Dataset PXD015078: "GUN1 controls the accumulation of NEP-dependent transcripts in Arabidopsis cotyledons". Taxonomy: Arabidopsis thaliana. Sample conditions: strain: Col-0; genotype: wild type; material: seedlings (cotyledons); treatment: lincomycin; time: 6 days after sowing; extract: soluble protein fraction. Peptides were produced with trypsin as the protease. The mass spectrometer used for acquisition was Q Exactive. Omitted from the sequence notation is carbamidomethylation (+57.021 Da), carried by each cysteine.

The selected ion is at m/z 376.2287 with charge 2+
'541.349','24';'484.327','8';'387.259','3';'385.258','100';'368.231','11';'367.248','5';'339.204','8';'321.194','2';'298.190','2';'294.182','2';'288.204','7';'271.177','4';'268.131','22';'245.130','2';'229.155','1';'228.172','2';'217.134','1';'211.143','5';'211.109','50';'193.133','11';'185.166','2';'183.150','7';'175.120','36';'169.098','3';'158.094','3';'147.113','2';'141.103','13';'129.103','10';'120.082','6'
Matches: {"IN(-nh3)GVPLR": "75%", "another sequence or form": "25%"}
Measured neutral mass: 750.443 Da
Matched peaks:
158.094  y1-17
175.120  y1
211.109  b2
268.131  b3
271.177  y5^2+
288.204  y2
367.248  y3-18
368.231  y3-17
385.258  y3
484.327  y4
541.349  y5